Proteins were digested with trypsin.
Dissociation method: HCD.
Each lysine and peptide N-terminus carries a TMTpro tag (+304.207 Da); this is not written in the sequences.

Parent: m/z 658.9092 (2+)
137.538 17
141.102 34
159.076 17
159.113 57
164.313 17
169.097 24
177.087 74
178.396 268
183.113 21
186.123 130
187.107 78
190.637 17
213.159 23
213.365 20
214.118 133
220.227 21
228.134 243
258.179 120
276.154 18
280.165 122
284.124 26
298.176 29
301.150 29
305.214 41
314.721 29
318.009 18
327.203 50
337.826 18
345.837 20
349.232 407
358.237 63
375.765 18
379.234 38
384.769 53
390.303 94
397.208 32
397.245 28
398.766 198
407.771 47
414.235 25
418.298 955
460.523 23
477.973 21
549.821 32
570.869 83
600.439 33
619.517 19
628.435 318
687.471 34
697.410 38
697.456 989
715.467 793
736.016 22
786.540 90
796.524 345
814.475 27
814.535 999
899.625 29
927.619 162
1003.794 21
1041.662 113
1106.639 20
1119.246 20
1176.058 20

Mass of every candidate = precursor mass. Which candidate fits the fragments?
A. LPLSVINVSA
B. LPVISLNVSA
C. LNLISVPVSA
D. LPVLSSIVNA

A.

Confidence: 0.99
Annotated peaks: 159.076 y2-H2O | 159.113 internal-SV-CO | 169.097 internal-SV-H2O | 177.087 y2 | 186.123 internal-NV-CO | 187.107 internal-SV | 213.159 internal-VI | 214.118 internal-NV | 228.134 internal-IN | 276.154 y3 | 280.165 internal-PLS-H2O | 298.176 internal-PLS | 301.150 internal-NVS | 305.214 whole tag | 327.203 internal-VIN | 390.303 a1 | 397.245 internal-PLSV | 414.235 internal-SVIN | 418.298 b1 | 600.439 a3 | 628.435 b3 | 687.471 a4 | 697.456 b4-H2O | 715.467 b4 | 786.540 a5 | 796.524 b5-H2O | 814.535 b5 | 899.625 a6 | 927.619 b6 | 1041.662 b7